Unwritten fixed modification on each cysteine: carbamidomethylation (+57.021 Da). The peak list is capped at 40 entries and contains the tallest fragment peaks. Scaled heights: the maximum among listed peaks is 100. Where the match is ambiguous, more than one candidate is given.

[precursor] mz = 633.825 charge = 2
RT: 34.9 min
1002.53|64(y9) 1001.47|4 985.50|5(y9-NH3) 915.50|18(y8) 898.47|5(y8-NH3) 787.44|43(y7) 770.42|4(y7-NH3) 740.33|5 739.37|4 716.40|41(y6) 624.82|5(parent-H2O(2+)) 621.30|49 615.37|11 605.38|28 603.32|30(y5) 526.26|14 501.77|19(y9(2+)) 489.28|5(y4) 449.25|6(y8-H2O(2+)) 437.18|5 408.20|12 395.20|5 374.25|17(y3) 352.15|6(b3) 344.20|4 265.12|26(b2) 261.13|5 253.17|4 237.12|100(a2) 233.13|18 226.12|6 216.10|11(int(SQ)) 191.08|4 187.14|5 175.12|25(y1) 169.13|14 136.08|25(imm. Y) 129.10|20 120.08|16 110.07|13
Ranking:
* TYSQALNDAKR | 99%
Modifications: none
Molecular formula: C53H87N17O19
Monoisotopic mass: 1265.6364 Da
Species: Homo sapiens
Order not fixed by the main ion series: T1-Y2, A9-K10

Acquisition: Species sampled: Homo sapiens. Fragmentation mode: HCD.